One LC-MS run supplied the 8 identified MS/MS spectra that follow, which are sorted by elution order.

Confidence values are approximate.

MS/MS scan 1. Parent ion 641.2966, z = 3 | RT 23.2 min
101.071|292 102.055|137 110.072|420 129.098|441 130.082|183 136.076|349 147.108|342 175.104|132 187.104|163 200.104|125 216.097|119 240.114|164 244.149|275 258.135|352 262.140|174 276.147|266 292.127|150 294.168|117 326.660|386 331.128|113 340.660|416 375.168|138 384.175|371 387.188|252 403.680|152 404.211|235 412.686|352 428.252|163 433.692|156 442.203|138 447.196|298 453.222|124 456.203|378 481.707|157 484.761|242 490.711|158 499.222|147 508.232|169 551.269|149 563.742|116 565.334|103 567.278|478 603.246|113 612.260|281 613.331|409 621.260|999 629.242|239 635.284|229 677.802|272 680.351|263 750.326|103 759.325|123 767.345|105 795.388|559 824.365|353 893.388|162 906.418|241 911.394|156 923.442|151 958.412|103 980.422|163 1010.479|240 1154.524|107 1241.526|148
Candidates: {"HREQESGSSQDLYQEK at M+1": 0.99}
Molecular formula: C78H121N25O32; Calculated mass: 1919.8609 Da
What each peak is:
101.071|292(Q immonium) 102.055|137(E immonium) 110.072|420(H immonium) 129.098|441(n/a) 130.082|183(n/a) 136.076|349(Y immonium) 147.108|342(n/a) 175.104|132(n/a) 187.104|163(n/a) 200.104|125(n/a) 216.097|119(int. SQ) 240.114|164(n/a) 244.149|275(n/a) 258.135|352(n/a) 262.140|174(n/a) 276.147|266(n/a) 292.127|150(int. YQ) 294.168|117(b2) 326.660|386(n/a) 331.128|113(int. SQD) 340.660|416(b5^2) 375.168|138(b6-H2O^2) 384.175|371(b6^2) 387.188|252(y3-NH3) 403.680|152(b7-H2O^2) 404.211|235(y3) 412.686|352(b7^2) 428.252|163(n/a) 433.692|156(n/a) 442.203|138(n/a) 447.196|298(b8-H2O^2) 453.222|124(y7-H2O^2) 456.203|378(b8^2) 481.707|157(n/a) 484.761|242(n/a) 490.711|158(b9-H2O^2) 499.222|147(n/a) 508.232|169(n/a) 551.269|149(b4) 563.742|116(b10^2) 565.334|103(n/a) 567.278|478(y4) 603.246|113(n/a) 612.260|281(b11-H2O^2) 613.331|409(n/a) 621.260|999(b11^2) 629.242|239(n/a) 635.284|229(parent-NH3^3) 677.802|272(b12^2) 680.351|263(n/a) 750.326|103(b6-NH3) 759.325|123(b13^2) 767.345|105(b6) 795.388|559(y6) 824.365|353(b7) 893.388|162(b8-H2O) 906.418|241(y7-NH3) 911.394|156(b8) 923.442|151(y7) 958.412|103(n/a) 980.422|163(b9-H2O) 1010.479|240(y8) 1154.524|107(y10) 1241.526|148(b11)

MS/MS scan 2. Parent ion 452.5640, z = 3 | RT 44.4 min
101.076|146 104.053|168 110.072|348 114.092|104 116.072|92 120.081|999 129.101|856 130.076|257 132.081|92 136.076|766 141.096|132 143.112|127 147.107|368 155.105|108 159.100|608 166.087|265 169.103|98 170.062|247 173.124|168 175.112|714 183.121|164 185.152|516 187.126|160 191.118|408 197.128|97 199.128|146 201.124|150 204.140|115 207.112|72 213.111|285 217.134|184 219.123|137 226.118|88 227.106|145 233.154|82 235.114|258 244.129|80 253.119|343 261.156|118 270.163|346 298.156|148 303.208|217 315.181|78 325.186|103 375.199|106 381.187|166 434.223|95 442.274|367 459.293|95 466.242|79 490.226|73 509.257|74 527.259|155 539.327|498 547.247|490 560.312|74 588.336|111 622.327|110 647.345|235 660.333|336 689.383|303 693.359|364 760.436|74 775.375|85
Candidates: {"WKPDPALGDNNK at M+1": 0.90}
Molecular formula: C60H91N17O19; Calculated mass: 1353.6677 Da
What each peak is:
101.076|146(n/a) 104.053|168(n/a) 110.072|348(n/a) 114.092|104(n/a) 116.072|92(n/a) 120.081|999(n/a) 129.101|856(y1-H2O) 130.076|257(n/a) 132.081|92(n/a) 136.076|766(n/a) 141.096|132(n/a) 143.112|127(n/a) 147.107|368(n/a) 155.105|108(n/a) 159.100|608(n/a) 166.087|265(n/a) 169.103|98(n/a) 170.062|247(n/a) 173.124|168(n/a) 175.112|714(n/a) 183.121|164(n/a) 185.152|516(n/a) 187.126|160(n/a) 191.118|408(n/a) 197.128|97(n/a) 199.128|146(n/a) 201.124|150(n/a) 204.140|115(n/a) 207.112|72(n/a) 213.111|285(n/a) 217.134|184(n/a) 219.123|137(n/a) 226.118|88(n/a) 227.106|145(n/a) 233.154|82(n/a) 235.114|258(n/a) 244.129|80(y2-NH3) 253.119|343(n/a) 261.156|118(y2) 270.163|346(n/a) 298.156|148(b2-NH3) 303.208|217(n/a) 315.181|78(b2) 325.186|103(n/a) 375.199|106(y3) 381.187|166(n/a) 434.223|95(n/a) 442.274|367(n/a) 459.293|95(n/a) 466.242|79(n/a) 490.226|73(y4) 509.257|74(b4-H2O) 527.259|155(b4) 539.327|498(n/a) 547.247|490(y5) 560.312|74(n/a) 588.336|111(n/a) 622.327|110(n/a) 647.345|235(n/a) 660.333|336(y6) 689.383|303(n/a) 693.359|364(n/a) 760.436|74(n/a) 775.375|85(n/a)

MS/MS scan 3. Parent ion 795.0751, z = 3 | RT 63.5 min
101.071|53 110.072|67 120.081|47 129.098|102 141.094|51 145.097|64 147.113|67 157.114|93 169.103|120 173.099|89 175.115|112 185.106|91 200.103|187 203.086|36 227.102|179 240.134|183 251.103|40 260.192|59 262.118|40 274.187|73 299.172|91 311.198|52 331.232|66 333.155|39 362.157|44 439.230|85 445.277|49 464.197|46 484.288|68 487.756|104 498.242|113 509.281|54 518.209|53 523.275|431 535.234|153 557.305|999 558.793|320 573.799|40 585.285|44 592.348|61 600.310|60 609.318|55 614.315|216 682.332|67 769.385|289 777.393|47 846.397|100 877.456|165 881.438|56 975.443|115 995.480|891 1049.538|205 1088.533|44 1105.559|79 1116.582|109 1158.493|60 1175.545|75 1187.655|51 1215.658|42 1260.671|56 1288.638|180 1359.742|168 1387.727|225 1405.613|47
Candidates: {"ATPSAARPEPAPAAVPEPDPGEVR at M+1": 0.90}
Molecular formula: C103H164N30O35; Calculated mass: 2381.1975 Da
What each peak is:
101.071|53(n/a) 110.072|67(n/a) 120.081|47(n/a) 129.098|102(n/a) 141.094|51(n/a) 145.097|64(a2) 147.113|67(n/a) 157.114|93(n/a) 169.103|120(n/a) 173.099|89(n/a) 175.115|112(n/a) 185.106|91(n/a) 200.103|187(n/a) 203.086|36(n/a) 227.102|179(n/a) 240.134|183(int. APA) 251.103|40(n/a) 260.192|59(n/a) 262.118|40(n/a) 274.187|73(y2) 299.172|91(n/a) 311.198|52(n/a) 331.232|66(n/a) 333.155|39(n/a) 362.157|44(n/a) 439.230|85(n/a) 445.277|49(n/a) 464.197|46(n/a) 484.288|68(n/a) 487.756|104(n/a) 498.242|113(y9^2) 509.281|54(n/a) 518.209|53(n/a) 523.275|431(n/a) 535.234|153(n/a) 557.305|999(y5) 558.793|320(n/a) 573.799|40(b12^2) 585.285|44(n/a) 592.348|61(n/a) 600.310|60(b13-H2O^2) 609.318|55(b13^2) 614.315|216(n/a) 682.332|67(n/a) 769.385|289(y7) 777.393|47(n/a) 846.397|100(n/a) 877.456|165(n/a) 881.438|56(n/a) 975.443|115(n/a) 995.480|891(y9) 1049.538|205(b11) 1088.533|44(n/a) 1105.559|79(y22^2) 1116.582|109(n/a) 1158.493|60(n/a) 1175.545|75(n/a) 1187.655|51(n/a) 1215.658|42(n/a) 1260.671|56(n/a) 1288.638|180(n/a) 1359.742|168(a15) 1387.727|225(b15) 1405.613|47(n/a)

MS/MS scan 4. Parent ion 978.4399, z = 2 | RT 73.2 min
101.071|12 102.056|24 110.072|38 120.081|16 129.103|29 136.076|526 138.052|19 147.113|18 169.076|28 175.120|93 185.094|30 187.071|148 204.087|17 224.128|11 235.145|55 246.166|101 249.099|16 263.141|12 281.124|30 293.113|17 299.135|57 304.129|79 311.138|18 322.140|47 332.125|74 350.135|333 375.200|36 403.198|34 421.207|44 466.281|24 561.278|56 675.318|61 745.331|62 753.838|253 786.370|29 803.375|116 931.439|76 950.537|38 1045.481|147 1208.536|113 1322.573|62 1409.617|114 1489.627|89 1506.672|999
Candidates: {"EGYVPSNYNQQNWEAR at M+1": 0.99}
Molecular formula: C85H119N25O29; Calculated mass: 1953.8606 Da
What each peak is:
101.071|12(Q immonium) 102.056|24(a1) 110.072|38(n/a) 120.081|16(n/a) 129.103|29(n/a) 136.076|526(Y immonium) 138.052|19(n/a) 147.113|18(n/a) 169.076|28(n/a) 175.120|93(y1) 185.094|30(int. PS) 187.071|148(b2) 204.087|17(n/a) 224.128|11(n/a) 235.145|55(int. YV-CO) 246.166|101(n/a) 249.099|16(n/a) 263.141|12(int. YV) 281.124|30(int. PSN-H2O) 293.113|17(n/a) 299.135|57(int. PSN) 304.129|79(n/a) 311.138|18(n/a) 322.140|47(a3) 332.125|74(b3-H2O) 350.135|333(b3) 375.200|36(y3) 403.198|34(n/a) 421.207|44(n/a) 466.281|24(n/a) 561.278|56(y4) 675.318|61(y5) 745.331|62(y12-NH3^2) 753.838|253(y12^2) 786.370|29(n/a) 803.375|116(y6) 931.439|76(y7) 950.537|38(n/a) 1045.481|147(y8) 1208.536|113(y9) 1322.573|62(n/a) 1409.617|114(y11) 1489.627|89(n/a) 1506.672|999(y12)

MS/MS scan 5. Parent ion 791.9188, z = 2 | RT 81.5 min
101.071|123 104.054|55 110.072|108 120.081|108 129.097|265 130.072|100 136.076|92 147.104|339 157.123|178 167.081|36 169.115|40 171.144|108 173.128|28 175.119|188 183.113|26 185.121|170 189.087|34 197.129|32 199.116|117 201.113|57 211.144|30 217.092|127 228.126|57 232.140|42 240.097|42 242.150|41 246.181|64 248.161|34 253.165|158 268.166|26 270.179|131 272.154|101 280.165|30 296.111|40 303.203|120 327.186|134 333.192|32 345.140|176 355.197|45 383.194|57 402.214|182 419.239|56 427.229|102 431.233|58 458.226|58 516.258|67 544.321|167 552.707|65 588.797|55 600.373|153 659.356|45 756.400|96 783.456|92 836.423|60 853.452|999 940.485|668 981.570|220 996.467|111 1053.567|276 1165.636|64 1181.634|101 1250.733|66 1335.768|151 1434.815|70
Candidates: {"ALSEQLSPPDLAQGR at M+1": 0.99}
Molecular formula: C67H112N20O24; Calculated mass: 1580.8158 Da
What each peak is:
101.071|123(Q immonium) 104.054|55(n/a) 110.072|108(n/a) 120.081|108(n/a) 129.097|265(n/a) 130.072|100(n/a) 136.076|92(n/a) 147.104|339(n/a) 157.123|178(n/a) 167.081|36(n/a) 169.115|40(n/a) 171.144|108(n/a) 173.128|28(n/a) 175.119|188(y1) 183.113|26(n/a) 185.121|170(n/a) 189.087|34(n/a) 197.129|32(n/a) 199.116|117(n/a) 201.113|57(n/a) 211.144|30(n/a) 217.092|127(n/a) 228.126|57(n/a) 232.140|42(y2) 240.097|42(n/a) 242.150|41(n/a) 246.181|64(n/a) 248.161|34(n/a) 253.165|158(n/a) 268.166|26(n/a) 270.179|131(n/a) 272.154|101(n/a) 280.165|30(n/a) 296.111|40(n/a) 303.203|120(n/a) 327.186|134(n/a) 333.192|32(n/a) 345.140|176(int. SEQ) 355.197|45(n/a) 383.194|57(b4-H2O) 402.214|182(n/a) 419.239|56(n/a) 427.229|102(y8^2) 431.233|58(y4) 458.226|58(int. LSEQ) 516.258|67(n/a) 544.321|167(y5) 552.707|65(n/a) 588.797|55(n/a) 600.373|153(n/a) 659.356|45(n/a) 756.400|96(y7) 783.456|92(n/a) 836.423|60(y8-NH3) 853.452|999(y8) 940.485|668(y9) 981.570|220(n/a) 996.467|111(n/a) 1053.567|276(y10) 1165.636|64(n/a) 1181.634|101(y11) 1250.733|66(n/a) 1335.768|151(n/a) 1434.815|70(n/a)

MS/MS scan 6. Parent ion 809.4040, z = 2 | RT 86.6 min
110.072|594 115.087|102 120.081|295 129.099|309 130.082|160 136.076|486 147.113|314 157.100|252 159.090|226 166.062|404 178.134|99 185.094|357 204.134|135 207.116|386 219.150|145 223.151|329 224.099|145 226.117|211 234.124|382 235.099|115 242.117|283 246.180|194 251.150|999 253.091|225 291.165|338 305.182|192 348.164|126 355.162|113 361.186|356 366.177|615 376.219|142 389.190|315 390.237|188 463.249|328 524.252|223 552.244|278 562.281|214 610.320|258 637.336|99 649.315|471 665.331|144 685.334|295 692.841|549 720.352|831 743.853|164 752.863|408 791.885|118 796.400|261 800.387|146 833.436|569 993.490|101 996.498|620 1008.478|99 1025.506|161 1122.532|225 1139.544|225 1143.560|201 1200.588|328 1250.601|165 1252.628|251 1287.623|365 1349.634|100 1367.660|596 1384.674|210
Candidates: {"LHDLNTQWFSAGTK": 0.99}
Molecular formula: C73H108N20O22; Calculated mass: 1616.7947 Da
What each peak is:
110.072|594(H immonium) 115.087|102(n/a) 120.081|295(F immonium) 129.099|309(n/a) 130.082|160(n/a) 136.076|486(n/a) 147.113|314(y1) 157.100|252(n/a) 159.090|226(W immonium) 166.062|404(n/a) 178.134|99(n/a) 185.094|357(n/a) 204.134|135(n/a) 207.116|386(n/a) 219.150|145(n/a) 223.151|329(n/a) 224.099|145(n/a) 226.117|211(n/a) 234.124|382(n/a) 235.099|115(n/a) 242.117|283(n/a) 246.180|194(n/a) 251.150|999(b2) 253.091|225(n/a) 291.165|338(n/a) 305.182|192(y3) 348.164|126(b3-H2O) 355.162|113(n/a) 361.186|356(n/a) 366.177|615(b3) 376.219|142(y4) 389.190|315(n/a) 390.237|188(n/a) 463.249|328(y5) 524.252|223(n/a) 552.244|278(n/a) 562.281|214(n/a) 610.320|258(y6) 637.336|99(n/a) 649.315|471(n/a) 665.331|144(n/a) 685.334|295(n/a) 692.841|549(n/a) 720.352|831(n/a) 743.853|164(y13-H2O^2) 752.863|408(y13^2) 791.885|118(n/a) 796.400|261(y7) 800.387|146(n/a) 833.436|569(n/a) 993.490|101(n/a) 996.498|620(n/a) 1008.478|99(n/a) 1025.506|161(y9) 1122.532|225(y10-NH3) 1139.544|225(y10) 1143.560|201(n/a) 1200.588|328(n/a) 1250.601|165(n/a) 1252.628|251(y11) 1287.623|365(n/a) 1349.634|100(n/a) 1367.660|596(y12) 1384.674|210(n/a)

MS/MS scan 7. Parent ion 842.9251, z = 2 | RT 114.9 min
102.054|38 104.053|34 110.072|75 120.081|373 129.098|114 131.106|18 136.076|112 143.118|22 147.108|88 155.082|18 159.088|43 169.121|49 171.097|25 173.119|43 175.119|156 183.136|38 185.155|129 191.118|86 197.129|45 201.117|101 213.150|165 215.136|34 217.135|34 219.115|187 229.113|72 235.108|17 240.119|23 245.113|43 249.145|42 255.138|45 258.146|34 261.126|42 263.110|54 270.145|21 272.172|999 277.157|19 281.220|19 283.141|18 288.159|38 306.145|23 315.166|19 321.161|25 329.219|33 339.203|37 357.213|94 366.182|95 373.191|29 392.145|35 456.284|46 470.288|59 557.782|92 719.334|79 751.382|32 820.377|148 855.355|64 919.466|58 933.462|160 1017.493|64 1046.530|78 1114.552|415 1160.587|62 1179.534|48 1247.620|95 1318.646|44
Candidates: {"FAFASNLLTSSSADPR at M+1": 0.99}
Molecular formula: C74H114N20O25; Calculated mass: 1682.8264 Da
What each peak is:
102.054|38(n/a) 104.053|34(n/a) 110.072|75(n/a) 120.081|373(F immonium) 129.098|114(n/a) 131.106|18(n/a) 136.076|112(n/a) 143.118|22(n/a) 147.108|88(n/a) 155.082|18(n/a) 159.088|43(n/a) 169.121|49(n/a) 171.097|25(n/a) 173.119|43(n/a) 175.119|156(y1) 183.136|38(n/a) 185.155|129(n/a) 191.118|86(a2) 197.129|45(n/a) 201.117|101(n/a) 213.150|165(n/a) 215.136|34(n/a) 217.135|34(n/a) 219.115|187(b2) 229.113|72(n/a) 235.108|17(n/a) 240.119|23(n/a) 245.113|43(n/a) 249.145|42(n/a) 255.138|45(n/a) 258.146|34(n/a) 261.126|42(n/a) 263.110|54(n/a) 270.145|21(n/a) 272.172|999(y2) 277.157|19(n/a) 281.220|19(n/a) 283.141|18(n/a) 288.159|38(n/a) 306.145|23(int. FAS) 315.166|19(int. SNL) 321.161|25(n/a) 329.219|33(n/a) 339.203|37(n/a) 357.213|94(n/a) 366.182|95(b3) 373.191|29(n/a) 392.145|35(n/a) 456.284|46(n/a) 470.288|59(n/a) 557.782|92(n/a) 719.334|79(y7) 751.382|32(b7) 820.377|148(y8) 855.355|64(n/a) 919.466|58(n/a) 933.462|160(y9) 1017.493|64(n/a) 1046.530|78(y10) 1114.552|415(n/a) 1160.587|62(y11) 1179.534|48(n/a) 1247.620|95(y12) 1318.646|44(y13)

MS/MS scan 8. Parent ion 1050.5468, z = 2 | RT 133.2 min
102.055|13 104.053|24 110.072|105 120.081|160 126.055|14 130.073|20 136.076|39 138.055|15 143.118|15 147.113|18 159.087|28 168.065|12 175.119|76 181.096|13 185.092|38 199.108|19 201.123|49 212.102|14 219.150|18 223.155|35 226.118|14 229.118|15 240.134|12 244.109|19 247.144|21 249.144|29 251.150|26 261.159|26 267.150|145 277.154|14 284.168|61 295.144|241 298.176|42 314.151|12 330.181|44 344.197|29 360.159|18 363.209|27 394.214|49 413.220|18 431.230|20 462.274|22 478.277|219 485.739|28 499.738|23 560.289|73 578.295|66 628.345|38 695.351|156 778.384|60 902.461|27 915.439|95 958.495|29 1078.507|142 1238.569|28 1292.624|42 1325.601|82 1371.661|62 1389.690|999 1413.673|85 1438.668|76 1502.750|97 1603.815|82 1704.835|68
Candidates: {"FFVTTLPTIYHANDGVFR at M+2": 0.99}
Molecular formula: C100H144N24O26; Calculated mass: 2097.0684 Da
What each peak is:
102.055|13(n/a) 104.053|24(n/a) 110.072|105(H immonium) 120.081|160(F immonium) 126.055|14(n/a) 130.073|20(n/a) 136.076|39(Y immonium) 138.055|15(n/a) 143.118|15(n/a) 147.113|18(n/a) 159.087|28(n/a) 168.065|12(n/a) 175.119|76(y1) 181.096|13(int. PT-H2O) 185.092|38(n/a) 199.108|19(int. PT) 201.123|49(int. VT) 212.102|14(n/a) 219.150|18(int. FV-CO) 223.155|35(n/a) 226.118|14(n/a) 229.118|15(n/a) 240.134|12(n/a) 244.109|19(n/a) 247.144|21(int. FV) 249.144|29(n/a) 251.150|26(n/a) 261.159|26(n/a) 267.150|145(a2) 277.154|14(int. IY) 284.168|61(n/a) 295.144|241(b2) 298.176|42(n/a) 314.151|12(n/a) 330.181|44(n/a) 344.197|29(n/a) 360.159|18(n/a) 363.209|27(n/a) 394.214|49(b3) 413.220|18(n/a) 431.230|20(n/a) 462.274|22(n/a) 478.277|219(y4) 485.739|28(n/a) 499.738|23(n/a) 560.289|73(n/a) 578.295|66(b5-H2O) 628.345|38(n/a) 695.351|156(y12^2) 778.384|60(y7) 902.461|27(y16^2) 915.439|95(y8) 958.495|29(n/a) 1078.507|142(y9) 1238.569|28(n/a) 1292.624|42(y11) 1325.601|82(n/a) 1371.661|62(y12-H2O) 1389.690|999(y12) 1413.673|85(n/a) 1438.668|76(n/a) 1502.750|97(y13) 1603.815|82(y14) 1704.835|68(n/a)

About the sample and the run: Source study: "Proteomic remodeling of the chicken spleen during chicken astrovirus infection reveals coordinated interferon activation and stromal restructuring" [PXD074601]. The sample was prepared from Gallus gallus. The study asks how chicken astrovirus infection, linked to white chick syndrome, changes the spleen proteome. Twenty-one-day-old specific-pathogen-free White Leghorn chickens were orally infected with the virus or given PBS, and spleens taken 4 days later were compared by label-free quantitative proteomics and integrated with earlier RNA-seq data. Spleen homogenized in SDS buffer, FASP digestion with trypsin/LysC after TCEP reduction and MMTS alkylation; nanoAcquity UPLC RP-18 160 min gradient, Q Exactive, data-dependent top-12 MS/MS, label-free quantification. Sample details: strain: specific-pathogen-free White Leghorn; material: spleen; time: 4 days post-infection. Protease used: trypsin. Acquired on Q Exactive.